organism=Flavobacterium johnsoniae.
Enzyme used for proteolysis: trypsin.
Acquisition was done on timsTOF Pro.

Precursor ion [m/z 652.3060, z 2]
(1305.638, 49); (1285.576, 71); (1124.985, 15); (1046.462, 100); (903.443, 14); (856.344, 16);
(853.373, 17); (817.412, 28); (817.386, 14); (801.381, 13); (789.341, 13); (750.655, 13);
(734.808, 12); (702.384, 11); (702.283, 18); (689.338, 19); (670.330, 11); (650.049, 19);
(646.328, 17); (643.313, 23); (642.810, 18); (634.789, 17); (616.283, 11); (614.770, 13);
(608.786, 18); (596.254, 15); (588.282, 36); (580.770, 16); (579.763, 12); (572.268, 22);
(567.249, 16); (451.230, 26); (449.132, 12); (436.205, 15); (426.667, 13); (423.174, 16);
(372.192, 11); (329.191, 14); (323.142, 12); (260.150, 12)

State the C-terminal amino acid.
Residue: arginine (R).

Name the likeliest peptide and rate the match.
SGINDQTHFER, probability 0.99

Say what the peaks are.
- y3, 451.230
- y4, 588.282
- y5, 689.338
- y6, 817.386
- y8, 1046.462
- y10++, 608.786
- b4, 372.192
- b8, 853.373

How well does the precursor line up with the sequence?
Calculation gives m/z 652.3049, hence an error of +1.7 ppm.